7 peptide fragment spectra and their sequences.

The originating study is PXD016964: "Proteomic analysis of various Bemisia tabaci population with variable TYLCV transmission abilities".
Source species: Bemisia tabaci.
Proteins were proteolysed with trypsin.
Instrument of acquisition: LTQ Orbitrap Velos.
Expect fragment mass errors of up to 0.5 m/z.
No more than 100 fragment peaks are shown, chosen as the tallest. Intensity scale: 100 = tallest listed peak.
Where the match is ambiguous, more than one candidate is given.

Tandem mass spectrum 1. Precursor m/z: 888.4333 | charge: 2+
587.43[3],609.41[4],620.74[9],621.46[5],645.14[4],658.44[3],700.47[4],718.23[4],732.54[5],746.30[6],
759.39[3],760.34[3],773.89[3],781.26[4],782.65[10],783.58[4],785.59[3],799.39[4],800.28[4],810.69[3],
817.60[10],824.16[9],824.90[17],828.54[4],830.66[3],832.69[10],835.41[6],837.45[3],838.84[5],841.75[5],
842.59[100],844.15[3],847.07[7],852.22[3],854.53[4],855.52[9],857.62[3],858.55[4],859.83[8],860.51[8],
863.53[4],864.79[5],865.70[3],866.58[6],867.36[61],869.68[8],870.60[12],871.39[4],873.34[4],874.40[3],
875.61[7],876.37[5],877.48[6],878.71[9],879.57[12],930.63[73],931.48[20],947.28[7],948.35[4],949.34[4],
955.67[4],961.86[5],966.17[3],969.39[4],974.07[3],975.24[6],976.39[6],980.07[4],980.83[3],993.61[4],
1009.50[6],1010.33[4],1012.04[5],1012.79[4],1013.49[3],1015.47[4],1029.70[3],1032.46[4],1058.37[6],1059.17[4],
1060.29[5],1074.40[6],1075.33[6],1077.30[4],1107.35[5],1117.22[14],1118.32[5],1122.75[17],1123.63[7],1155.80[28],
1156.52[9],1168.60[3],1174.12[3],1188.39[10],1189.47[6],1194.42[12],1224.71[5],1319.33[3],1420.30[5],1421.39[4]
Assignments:
- 718.23: y6
- 947.28: y8
- 1117.22: y10
- 1188.39: y11
- 824.16: y15++
- 587.43: b5
- 658.44: b6
- 828.54: b8
- 878.71: precursor-H2O++
- 948.35: y8 iso1
- 1118.32: y10 iso1
Top candidate: KLLTMAGINDC[+45.9877]YTSAK isolated at M+1, very high

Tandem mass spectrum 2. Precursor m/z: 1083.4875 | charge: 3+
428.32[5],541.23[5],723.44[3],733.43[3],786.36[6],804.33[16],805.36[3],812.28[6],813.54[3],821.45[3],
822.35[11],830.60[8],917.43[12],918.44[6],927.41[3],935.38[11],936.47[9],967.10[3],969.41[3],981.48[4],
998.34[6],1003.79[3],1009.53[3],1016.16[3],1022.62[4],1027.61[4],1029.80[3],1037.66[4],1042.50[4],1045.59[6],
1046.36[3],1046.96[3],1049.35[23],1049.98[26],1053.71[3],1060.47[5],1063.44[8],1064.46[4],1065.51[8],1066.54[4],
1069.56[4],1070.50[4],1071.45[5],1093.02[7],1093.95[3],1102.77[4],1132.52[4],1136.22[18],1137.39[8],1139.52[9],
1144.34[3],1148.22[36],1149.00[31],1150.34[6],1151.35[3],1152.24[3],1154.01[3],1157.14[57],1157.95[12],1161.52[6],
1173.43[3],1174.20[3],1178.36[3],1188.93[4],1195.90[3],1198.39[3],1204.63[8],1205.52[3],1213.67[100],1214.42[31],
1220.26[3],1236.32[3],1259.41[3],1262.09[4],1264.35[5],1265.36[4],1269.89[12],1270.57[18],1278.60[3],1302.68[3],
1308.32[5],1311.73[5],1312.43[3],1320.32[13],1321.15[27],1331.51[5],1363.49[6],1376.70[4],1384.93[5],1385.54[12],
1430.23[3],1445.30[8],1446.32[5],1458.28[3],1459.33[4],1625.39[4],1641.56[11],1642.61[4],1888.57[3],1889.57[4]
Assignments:
- 812.28: y6
- 998.34: y8
- 1308.32: y10
- 1445.30: y11
- 830.60: y13++
- 1049.35: y17++
- 1093.02: y18++
- 1157.14: y19++
- 1213.67: y20++
- 1270.57: y21++
- 1320.32: y22++
- 1385.54: y23++
- 822.35: b7
- 935.38: b8
- 1063.44: b9
- 1150.34: b10
- 1144.34: y9-NH3
- 1641.56: y13-H2O
- 1148.22: y19-H2O++
- 804.33: b7-H2O
- 917.43: b8-H2O
- 1132.52: b10-H2O
- 805.36: b7-H2O iso1
- 918.44: b8-H2O iso1
- 1064.46: b9 iso1
- 1151.35: b10 iso1
- 1446.32: y11 iso1
- 1642.61: y13-H2O iso1
Top candidate: SDEFETLIQSPELVTIHFYADWSDQC[+45.9877]K isolated at M+1, very high

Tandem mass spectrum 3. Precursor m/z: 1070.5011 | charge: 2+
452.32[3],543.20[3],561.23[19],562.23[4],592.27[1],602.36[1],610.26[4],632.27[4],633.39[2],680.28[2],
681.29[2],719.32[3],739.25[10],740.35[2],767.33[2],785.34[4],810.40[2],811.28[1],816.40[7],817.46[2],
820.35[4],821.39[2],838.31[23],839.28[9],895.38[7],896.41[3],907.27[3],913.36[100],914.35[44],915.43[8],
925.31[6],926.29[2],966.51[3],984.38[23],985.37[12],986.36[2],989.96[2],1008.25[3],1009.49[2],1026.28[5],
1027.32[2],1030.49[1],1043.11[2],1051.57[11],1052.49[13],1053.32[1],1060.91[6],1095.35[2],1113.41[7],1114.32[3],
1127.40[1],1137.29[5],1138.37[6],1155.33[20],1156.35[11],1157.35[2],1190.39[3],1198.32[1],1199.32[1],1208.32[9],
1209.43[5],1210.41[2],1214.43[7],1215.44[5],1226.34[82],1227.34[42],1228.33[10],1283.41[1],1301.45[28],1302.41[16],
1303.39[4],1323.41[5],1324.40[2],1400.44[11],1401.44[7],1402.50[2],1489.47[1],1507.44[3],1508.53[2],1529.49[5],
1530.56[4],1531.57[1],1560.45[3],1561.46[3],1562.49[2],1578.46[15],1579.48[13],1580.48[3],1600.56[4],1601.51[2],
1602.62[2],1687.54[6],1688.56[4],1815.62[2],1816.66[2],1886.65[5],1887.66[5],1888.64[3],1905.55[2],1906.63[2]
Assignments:
- 561.23: y5
- 632.27: y6
- 719.32: y7
- 816.40: y8
- 913.36: y9
- 984.38: y10
- 1113.41: y11
- 1214.43: y12
- 1301.45: y13
- 1400.44: y14
- 1529.49: y15
- 1600.56: y16
- 1687.54: y17
- 1886.65: y19
- 610.26: b6
- 739.25: b7
- 838.31: b8
- 925.31: b9
- 1026.28: b10
- 1155.33: b11
- 1226.34: b12
- 1323.41: b13
- 1507.44: b15
- 1578.46: b16
- 543.20: y5-H2O
- 895.38: y9-H2O
- 966.51: y10-H2O
- 820.35: b8-H2O
- 907.27: b9-H2O
- 1008.25: b10-H2O
- 1137.29: b11-H2O
- 1138.37: b11-NH3
- 1208.32: b12-H2O
- 1560.45: b16-H2O
- 1060.91: precursor-H2O++
- 562.23: y5 iso1
- 633.39: y6 iso1
- 740.35: b7 iso1
- 817.46: y8 iso1
- 839.28: b8 iso1
- 914.35: y9 iso1
- 926.29: b9 iso1
- 985.37: y10 iso1
- 1027.32: b10 iso1
- 1114.32: y11 iso1
- 1156.35: b11 iso1
- 1215.44: y12 iso1
- 1227.34: b12 iso1
- 1302.41: y13 iso1
- 1324.40: b13 iso1
- 1401.44: y14 iso1
- 1508.53: b15 iso1
- 1530.56: y15 iso1
- 1579.48: b16 iso1
- 1601.51: y16 iso1
- 1688.56: y17 iso1
Top candidate: HDAQSAEVSTEAPPSAPTESK isolated at M+1, very high

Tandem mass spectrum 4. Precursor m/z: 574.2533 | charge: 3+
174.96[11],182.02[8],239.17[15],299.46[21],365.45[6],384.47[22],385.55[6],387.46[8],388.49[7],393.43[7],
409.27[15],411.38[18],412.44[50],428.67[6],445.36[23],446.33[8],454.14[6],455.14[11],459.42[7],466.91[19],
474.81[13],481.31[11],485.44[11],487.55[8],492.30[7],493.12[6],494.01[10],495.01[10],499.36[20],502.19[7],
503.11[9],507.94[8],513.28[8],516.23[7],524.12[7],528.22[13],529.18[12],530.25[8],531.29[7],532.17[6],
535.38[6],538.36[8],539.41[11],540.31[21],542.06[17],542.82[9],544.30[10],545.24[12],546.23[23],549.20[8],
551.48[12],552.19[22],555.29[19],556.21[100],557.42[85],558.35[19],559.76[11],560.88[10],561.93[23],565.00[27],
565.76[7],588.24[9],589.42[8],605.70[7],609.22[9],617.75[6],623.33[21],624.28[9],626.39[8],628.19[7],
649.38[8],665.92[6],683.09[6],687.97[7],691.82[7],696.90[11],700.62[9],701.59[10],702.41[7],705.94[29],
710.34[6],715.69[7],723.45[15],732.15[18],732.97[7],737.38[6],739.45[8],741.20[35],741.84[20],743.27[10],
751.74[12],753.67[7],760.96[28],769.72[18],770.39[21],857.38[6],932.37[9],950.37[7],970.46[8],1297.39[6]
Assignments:
- 182.02: y1
- 239.17: y2
- 552.19: y5
- 623.33: y6
- 770.39: y7
- 516.23: b5
- 950.37: b9
- 549.20: b10++
- 1297.39: b12
- 649.38: b12++
- 705.94: b13++
- 741.20: b14++
- 769.72: b15++
- 932.37: b9-H2O
- 466.91: b9-H2O++
- 540.31: b10-H2O++
- 696.90: b13-H2O++
- 760.96: b15-H2O++
- 624.28: y6 iso1
Top candidate: SLADEMDSTFAELAGY isolated at M+1, high

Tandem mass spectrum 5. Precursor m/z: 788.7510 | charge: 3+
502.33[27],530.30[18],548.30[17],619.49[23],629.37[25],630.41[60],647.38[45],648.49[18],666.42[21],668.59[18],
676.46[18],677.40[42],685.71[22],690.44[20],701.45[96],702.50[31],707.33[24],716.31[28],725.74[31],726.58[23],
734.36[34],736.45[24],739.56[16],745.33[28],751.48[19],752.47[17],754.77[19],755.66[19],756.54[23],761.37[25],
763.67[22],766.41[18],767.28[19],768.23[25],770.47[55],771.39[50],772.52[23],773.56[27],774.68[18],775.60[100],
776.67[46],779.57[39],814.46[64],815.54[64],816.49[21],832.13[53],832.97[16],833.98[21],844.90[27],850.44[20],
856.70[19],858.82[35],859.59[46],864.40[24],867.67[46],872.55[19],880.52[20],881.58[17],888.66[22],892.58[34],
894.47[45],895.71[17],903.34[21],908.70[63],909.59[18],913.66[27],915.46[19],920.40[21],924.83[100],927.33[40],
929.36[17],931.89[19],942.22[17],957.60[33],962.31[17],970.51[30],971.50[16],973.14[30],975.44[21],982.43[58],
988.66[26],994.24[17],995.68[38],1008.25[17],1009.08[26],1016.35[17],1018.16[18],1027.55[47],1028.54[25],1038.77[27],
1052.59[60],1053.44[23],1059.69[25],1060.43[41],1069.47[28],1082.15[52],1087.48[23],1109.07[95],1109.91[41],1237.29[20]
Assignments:
- 502.33: y4
- 630.41: y5
- 701.45: y6
- 814.46: y7
- 913.66: y8
- 970.51: y9
- 1027.55: y10
- 815.54: y16++
- 908.70: y18++
- 973.14: y19++
- 1082.15: y21++
- 548.30: b5
- 647.38: b6
- 734.36: b7
- 619.49: b12++
- 725.74: b15++
- 775.60: b16++
- 832.13: b17++
- 867.67: b18++
- 1052.59: b21++
- 1109.07: b22++
- 530.30: b5-H2O
- 629.37: b6-H2O
- 648.49: b6 iso1
- 702.50: y6 iso1
- 971.50: y9 iso1
- 1028.54: y10 iso1
Top candidate: TVFAEVSPSC[+45.9877]AVVGGVLAQEIIK isolated at M+1, very high

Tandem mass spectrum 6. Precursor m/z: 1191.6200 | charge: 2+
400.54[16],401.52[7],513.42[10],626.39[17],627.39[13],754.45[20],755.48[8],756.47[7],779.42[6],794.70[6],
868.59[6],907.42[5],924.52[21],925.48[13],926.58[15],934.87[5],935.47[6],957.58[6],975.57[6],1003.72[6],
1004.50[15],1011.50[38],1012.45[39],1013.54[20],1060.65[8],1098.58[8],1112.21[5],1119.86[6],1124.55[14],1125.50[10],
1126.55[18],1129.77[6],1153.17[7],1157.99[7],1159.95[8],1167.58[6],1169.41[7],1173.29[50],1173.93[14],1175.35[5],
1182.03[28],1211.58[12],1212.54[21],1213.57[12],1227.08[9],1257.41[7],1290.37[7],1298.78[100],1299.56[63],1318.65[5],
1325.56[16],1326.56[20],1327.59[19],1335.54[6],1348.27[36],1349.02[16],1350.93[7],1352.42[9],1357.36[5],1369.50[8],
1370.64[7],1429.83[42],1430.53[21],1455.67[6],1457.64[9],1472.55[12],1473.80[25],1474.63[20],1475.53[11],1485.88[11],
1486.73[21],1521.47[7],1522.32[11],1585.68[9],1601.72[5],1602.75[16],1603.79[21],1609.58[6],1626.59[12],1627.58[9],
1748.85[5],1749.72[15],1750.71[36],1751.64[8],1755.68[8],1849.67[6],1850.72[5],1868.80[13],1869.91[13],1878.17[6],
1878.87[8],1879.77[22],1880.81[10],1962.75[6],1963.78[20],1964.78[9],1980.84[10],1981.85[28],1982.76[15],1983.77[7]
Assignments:
- 513.42: y4
- 626.39: y5
- 754.45: y6
- 924.52: y8
- 1011.50: y9
- 1124.55: y10
- 1211.58: y11
- 1473.80: y13
- 1602.75: y14
- 1878.87: y16
- 1004.50: y17++
- 1060.65: y18++
- 1126.55: y19++
- 907.42: b7
- 1169.41: b9
- 1369.50: b11
- 1980.84: b17
- 755.48: y6 iso1
- 925.48: y8 iso1
- 1125.50: y10 iso1
- 1370.64: b11 iso1
- 1474.63: y13 iso1
Top candidate: EMLKEFEFN[+0.9840]SISGLQLIQPR isolated at M+2, high

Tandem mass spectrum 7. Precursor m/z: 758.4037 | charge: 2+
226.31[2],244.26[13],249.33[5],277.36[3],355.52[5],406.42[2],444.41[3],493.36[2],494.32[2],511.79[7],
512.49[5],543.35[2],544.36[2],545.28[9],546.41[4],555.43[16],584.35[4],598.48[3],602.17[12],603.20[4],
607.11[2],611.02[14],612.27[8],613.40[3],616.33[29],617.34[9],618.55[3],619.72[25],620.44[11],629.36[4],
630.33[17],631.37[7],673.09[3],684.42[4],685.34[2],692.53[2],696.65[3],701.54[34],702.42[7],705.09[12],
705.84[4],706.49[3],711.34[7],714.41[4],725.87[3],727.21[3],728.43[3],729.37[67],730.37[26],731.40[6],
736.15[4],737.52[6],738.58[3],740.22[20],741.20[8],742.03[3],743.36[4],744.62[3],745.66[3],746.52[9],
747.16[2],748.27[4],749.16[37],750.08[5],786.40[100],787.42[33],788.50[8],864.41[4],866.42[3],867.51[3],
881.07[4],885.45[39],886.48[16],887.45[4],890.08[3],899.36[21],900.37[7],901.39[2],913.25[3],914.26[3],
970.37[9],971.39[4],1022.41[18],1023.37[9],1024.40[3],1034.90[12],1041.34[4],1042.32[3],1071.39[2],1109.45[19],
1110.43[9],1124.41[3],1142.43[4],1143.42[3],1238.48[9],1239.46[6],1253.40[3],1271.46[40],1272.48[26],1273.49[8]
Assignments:
- 244.26: y2
- 545.28: y5
- 616.33: y6
- 786.40: y8
- 885.45: y9
- 1022.41: y10
- 1109.45: y11
- 555.43: y11++
- 1238.48: y12
- 619.72: y12++
- 701.54: y13++
- 493.36: b4
- 630.33: b5
- 899.36: b8
- 970.37: b9
- 1071.39: b10
- 1142.43: b11
- 1271.46: b12
- 611.02: y12-H2O++
- 612.27: b5-H2O
- 602.17: a5
- 729.37: y7 or b6
- 749.16: precursor-H2O++
- 546.41: y5 iso1
- 613.40: b5-H2O iso1
- 617.34: y6 iso1
- 631.37: b5 iso1
- 787.42: y8 iso1
- 886.48: y9 iso1
- 900.37: b8 iso1
- 971.39: b9 iso1
- 1023.37: y10 iso1
- 1110.43: y11 iso1
- 1143.42: b11 iso1
- 1239.46: y12 iso1
- 1272.48: b12 iso1
Top candidate: IYESHVGIATAEPK isolated at M+1, very high